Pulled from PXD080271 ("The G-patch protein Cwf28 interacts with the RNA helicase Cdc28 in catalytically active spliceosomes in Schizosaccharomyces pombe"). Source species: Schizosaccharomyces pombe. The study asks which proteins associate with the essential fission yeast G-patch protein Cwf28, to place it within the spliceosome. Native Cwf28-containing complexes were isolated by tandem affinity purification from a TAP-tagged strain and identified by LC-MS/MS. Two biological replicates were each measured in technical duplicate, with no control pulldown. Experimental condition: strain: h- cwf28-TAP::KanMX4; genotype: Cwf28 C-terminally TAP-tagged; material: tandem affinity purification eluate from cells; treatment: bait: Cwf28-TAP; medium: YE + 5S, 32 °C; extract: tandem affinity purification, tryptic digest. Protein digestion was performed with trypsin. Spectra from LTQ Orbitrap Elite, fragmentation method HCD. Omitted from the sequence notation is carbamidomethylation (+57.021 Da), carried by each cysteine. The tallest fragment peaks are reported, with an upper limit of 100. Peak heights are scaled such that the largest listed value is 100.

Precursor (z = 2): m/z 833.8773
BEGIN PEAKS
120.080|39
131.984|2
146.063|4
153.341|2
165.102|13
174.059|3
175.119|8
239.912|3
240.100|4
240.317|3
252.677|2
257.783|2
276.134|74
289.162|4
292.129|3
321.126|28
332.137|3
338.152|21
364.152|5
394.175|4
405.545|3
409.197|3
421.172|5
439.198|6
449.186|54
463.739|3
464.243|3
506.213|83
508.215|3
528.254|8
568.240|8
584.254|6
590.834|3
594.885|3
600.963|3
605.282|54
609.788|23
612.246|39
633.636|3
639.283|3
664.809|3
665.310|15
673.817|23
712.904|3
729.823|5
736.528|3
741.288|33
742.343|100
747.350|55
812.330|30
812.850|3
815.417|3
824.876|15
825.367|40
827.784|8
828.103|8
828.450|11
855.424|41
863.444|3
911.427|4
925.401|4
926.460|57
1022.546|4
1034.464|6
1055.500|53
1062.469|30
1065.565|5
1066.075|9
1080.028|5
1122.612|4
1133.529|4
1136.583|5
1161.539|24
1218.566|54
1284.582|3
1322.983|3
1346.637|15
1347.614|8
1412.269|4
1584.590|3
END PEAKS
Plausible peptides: {"[Acetyl]-MFQYEALHVGCNR": 0.99}
Modified residues: acetylation on the N-terminus | Elemental formula: C72H107N21O21S2 | Calculated mass: 1665.7392 Da | Mass error: +0.5 ppm | Share of listed intensity explained: 84% | Backbone bonds with an ion: 12 of 12 | Species: Schizosaccharomyces pombe | Observed mass: 1665.740 Da
Marked peaks: imm(F) at 120.080, a1 at 146.063, b1 at 174.059, y1 at 175.119, internal FQ at 276.134, y2 at 289.162, internal QY at 292.129, b2 at 321.126, internal YEA at 364.152, internal QYE at 421.172, internal FQY at 439.198, b3 at 449.186, y8 2+ at 463.739, y8 2+ M+1 at 464.243, y4 at 506.213, y9 2+ at 528.254, internal FQYE at 568.240, a4 at 584.254, y5 at 605.282, b10 2+ at 609.788, b4 at 612.246, y11-H2O 2+ at 664.809, y11-NH3 2+ at 665.310, y11 2+ at 673.817, b5 at 741.288, y6 at 742.343, y12 2+ at 747.350, b6 at 812.330, parent-H2O 2+ at 824.876, parent-NH3 2+ at 825.367, y7 at 855.424, b7 at 925.401, y8 at 926.460, y9 at 1055.500, b8 at 1062.469, b9 at 1161.539, b10 at 1218.566, y11 at 1346.637